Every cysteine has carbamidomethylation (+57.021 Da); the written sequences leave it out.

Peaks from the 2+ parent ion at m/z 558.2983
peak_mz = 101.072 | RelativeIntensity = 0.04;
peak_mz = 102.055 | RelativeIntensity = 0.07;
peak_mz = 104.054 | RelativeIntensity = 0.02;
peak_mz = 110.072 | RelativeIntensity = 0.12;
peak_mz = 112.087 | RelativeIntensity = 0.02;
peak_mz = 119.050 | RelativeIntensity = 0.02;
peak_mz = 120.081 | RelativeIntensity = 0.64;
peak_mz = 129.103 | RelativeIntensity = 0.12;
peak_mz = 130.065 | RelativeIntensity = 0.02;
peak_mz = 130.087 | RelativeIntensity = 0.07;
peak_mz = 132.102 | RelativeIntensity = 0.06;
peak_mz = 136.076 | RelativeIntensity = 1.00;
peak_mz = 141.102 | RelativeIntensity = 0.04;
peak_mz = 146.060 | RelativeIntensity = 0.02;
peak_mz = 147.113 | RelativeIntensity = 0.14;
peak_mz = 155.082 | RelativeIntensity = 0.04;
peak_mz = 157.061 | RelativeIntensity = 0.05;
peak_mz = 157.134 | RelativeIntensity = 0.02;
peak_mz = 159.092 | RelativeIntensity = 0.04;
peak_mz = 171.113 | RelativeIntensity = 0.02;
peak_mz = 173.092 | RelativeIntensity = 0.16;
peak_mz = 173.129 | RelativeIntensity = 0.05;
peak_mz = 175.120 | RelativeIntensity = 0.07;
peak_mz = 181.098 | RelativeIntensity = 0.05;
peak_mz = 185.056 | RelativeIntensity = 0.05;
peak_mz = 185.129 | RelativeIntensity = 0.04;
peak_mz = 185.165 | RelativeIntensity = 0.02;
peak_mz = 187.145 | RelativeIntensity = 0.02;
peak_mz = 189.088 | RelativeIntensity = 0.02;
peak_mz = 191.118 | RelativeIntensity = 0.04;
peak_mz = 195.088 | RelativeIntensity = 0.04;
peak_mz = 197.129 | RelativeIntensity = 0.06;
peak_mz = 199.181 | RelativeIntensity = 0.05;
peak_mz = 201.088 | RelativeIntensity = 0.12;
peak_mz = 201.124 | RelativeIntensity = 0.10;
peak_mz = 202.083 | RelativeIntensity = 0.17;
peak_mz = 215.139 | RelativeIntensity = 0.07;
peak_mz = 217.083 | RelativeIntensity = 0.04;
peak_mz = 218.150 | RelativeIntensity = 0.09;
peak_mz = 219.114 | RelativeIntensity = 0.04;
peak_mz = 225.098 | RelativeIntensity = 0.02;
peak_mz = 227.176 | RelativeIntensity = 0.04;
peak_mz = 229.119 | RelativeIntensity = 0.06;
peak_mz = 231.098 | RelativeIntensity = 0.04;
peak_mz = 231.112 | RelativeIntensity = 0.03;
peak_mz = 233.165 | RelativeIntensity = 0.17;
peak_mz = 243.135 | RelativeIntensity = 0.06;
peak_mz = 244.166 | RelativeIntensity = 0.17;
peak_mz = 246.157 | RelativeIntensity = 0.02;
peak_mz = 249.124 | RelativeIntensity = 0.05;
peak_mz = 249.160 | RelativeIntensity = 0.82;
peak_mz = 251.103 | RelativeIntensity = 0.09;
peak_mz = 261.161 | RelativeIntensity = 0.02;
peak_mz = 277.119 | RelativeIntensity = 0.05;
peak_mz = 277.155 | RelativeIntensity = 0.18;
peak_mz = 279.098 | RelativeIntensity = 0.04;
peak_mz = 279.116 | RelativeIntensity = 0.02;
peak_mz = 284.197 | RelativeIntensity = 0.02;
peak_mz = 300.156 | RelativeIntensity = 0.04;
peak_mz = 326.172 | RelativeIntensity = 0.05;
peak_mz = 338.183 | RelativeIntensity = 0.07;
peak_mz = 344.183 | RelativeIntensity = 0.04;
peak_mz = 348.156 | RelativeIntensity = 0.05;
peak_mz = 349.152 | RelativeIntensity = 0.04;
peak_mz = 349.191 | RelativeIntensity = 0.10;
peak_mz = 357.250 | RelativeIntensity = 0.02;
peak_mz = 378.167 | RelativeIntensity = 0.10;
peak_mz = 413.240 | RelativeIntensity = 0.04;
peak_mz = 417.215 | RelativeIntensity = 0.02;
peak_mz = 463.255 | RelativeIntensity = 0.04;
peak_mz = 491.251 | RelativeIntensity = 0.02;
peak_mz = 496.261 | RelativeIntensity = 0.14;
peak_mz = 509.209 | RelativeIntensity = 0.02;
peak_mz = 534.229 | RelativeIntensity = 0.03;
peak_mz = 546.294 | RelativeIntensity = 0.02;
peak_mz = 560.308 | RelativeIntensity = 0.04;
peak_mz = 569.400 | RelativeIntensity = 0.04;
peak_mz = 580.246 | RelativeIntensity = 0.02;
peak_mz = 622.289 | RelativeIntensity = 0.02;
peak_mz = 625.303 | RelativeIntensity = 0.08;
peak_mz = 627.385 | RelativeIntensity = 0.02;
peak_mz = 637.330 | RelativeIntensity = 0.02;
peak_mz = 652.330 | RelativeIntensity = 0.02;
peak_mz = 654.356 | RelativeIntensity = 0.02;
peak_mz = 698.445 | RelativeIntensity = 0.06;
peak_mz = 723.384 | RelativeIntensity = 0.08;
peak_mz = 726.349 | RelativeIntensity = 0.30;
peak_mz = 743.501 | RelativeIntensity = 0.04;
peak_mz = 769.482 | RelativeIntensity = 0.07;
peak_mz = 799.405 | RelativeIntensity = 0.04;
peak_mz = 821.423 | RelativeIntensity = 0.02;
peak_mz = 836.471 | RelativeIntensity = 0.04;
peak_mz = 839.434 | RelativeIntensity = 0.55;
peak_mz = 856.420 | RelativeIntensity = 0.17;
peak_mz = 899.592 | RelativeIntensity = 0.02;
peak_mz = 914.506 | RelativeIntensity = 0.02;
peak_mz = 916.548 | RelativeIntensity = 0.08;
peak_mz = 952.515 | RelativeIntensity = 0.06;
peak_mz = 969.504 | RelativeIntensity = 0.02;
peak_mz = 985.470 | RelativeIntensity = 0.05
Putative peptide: YIITEFMAK, probability 99%
Molecular formula: C53H82N10O14S
Calculated monoisotopic mass: 1114.5733 Da
Backbone bonds with an ion: 8 of 8
Source protein: Tyrosine-protein kinase HCK (HCK, P08631)
Protein positions: 330-338
Order taken from the database: none
Fragment assignments: 147.113 -> y1 | 218.150 -> y2 | 349.191 -> y3 | 496.261 -> y4 | 625.303 -> y5 | 726.349 -> y6 | 839.434 -> y7 | 952.515 -> y8 | 277.155 -> b2 | 129.103 -> y1-H2O | 130.087 -> y1-NH3 | 201.124 -> y2-NH3 | 821.423 -> y7-H2O | 249.160 -> a2 | 187.145 -> int. IT-CO | 197.129 -> int. IT-H2O | 199.181 -> int. II-CO | 215.139 -> int. IT | 227.176 -> int. II | 231.098 -> int. TE | 249.124 -> int. EF-CO | 277.119 -> int. EF | 279.116 -> int. FM | 326.172 -> int. ITE-H2O | 344.183 -> int. ITE | 378.167 -> int. TEF | 491.251 -> int. ITEF | 509.209 -> int. TEFM | 102.055 -> immonium E | 104.054 -> immonium M | 120.081 -> immonium F | 136.076 -> immonium Y

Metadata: Taxonomy: Homo sapiens. Sample details: material: stimulated saliva; extract: LysC and trypsin digest; method: nano-LC C18 reversed phase, Q Exactive HF, top12 DDA HCD. Frag. method: HCD.